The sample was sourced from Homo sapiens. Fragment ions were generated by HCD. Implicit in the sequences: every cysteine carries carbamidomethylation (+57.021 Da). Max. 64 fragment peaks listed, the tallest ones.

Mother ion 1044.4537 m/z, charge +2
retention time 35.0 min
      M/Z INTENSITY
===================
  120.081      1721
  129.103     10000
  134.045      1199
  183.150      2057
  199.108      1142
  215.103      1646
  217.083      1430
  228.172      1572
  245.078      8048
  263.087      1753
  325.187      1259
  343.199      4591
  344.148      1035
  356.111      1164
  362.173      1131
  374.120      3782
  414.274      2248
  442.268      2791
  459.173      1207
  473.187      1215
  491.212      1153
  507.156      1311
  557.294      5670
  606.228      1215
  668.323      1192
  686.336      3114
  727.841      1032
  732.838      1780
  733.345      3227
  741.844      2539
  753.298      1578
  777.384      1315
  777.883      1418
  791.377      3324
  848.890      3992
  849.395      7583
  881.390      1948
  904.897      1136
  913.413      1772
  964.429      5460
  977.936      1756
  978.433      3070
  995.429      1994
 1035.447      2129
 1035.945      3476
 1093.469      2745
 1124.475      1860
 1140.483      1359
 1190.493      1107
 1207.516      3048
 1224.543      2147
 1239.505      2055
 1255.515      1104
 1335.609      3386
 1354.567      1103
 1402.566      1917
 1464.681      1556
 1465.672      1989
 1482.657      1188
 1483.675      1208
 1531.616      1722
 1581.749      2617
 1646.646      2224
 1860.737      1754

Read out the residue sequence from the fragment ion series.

Since the precursor at m/z 1044.4537 has charge 2+, its neutral mass is 2086.893 Da.

Take water plus a proton (19.018) as the start and read the y series from the C-terminus:
y1 134.045: +115.027 = D
y2 263.087: +129.042 = E
y4 507.156: +244.069 = a gap that may be D + E, or M(+15.99) + P (this step gives no order)
y5 606.228: +99.072 = V
y6 753.298: +147.070 = F
y7 881.390: +128.092 = K
y8 995.429: +114.039 = N
y9 1124.475: +129.046 = E
y10 1239.505: +115.030 = D
y11 1402.566: +163.061 = Y
y12 1531.616: +129.050 = E
y13 1646.646: +115.030 = D
y15 1860.737: +214.091 = a gap that may be D + V (this step gives no order)
Remainder from the last y ion to MH+: 227.16 = a gap that may be K + V (this step gives no order)

Series: b; read from: N-terminus; start: a proton (1.007):
b2 228.172: +227.165 = a gap that may be K + V (this step gives no order)
b3 343.199: +115.027 = D
b4 442.268: +99.069 = V
b5 557.294: +115.026 = D
b6 686.336: +129.042 = E
b7 849.395: +163.059 = Y
b8 964.429: +115.034 = D
b9 1093.469: +129.040 = E
b10 1207.516: +114.047 = N
b11 1335.609: +128.093 = K
b13 1581.749: +246.140 = a gap that may be F + V (this step gives no order)

Partial sequence: [227.165 Da]DVDEYDENKFV[244.069 Da]ED.

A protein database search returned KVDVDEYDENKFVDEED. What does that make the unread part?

227.165 Da is KV, whose residues add up to 227.163.
244.069 Da is DE, whose residues add up to 244.070.
Calculated mass 2086.885 Da; observed 2086.893 Da.

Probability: 99%
Peak labels: 134.045 = y1 +D, 263.087 = y2 +E, 507.156 = y4 +DE, 606.228 = y5 +V, 753.298 = y6 +F, 881.390 = y7 +K, 995.429 = y8 +N, 1124.475 = y9 +E, 1239.505 = y10 +D, 1402.566 = y11 +Y, 1531.616 = y12 +E, 1646.646 = y13 +D, 1860.737 = y15 +DV, 228.172 = b2 +KV, 343.199 = b3 +D, 442.268 = b4 +V, 557.294 = b5 +D, 686.336 = b6 +E, 849.395 = b7 +Y, 964.429 = b8 +D, 1093.469 = b9 +E, 1207.516 = b10 +N, 1335.609 = b11 +K, 741.844 = b12(2+) +F, 1581.749 = b13 +V, 791.377 = b13(2+), 848.890 = b14(2+) +D, 913.413 = b15(2+) +E, 977.936 = b16(2+) +E, 245.078 = y2-H2O, 374.120 = y3-H2O, 325.187 = b3-H2O, 668.323 = b6-H2O, 1190.493 = b10-NH3, 1464.681 = b12-H2O, 732.838 = b12-H2O(2+), 904.897 = b15-NH3(2+), 414.274 = a4, 1035.447 = precursor-H2O(2+), 1035.945 = precursor-NH3(2+), 215.103 = internal-VD, 344.148 = internal-VDE, 362.173 = internal-FVD, 459.173 = internal-DVDE, 473.187 = internal-VDEE, 491.212 = internal-FVDE, 120.081 = imm. F, 978.433 = b16(2+)+i, 1465.672 = b12-H2O+i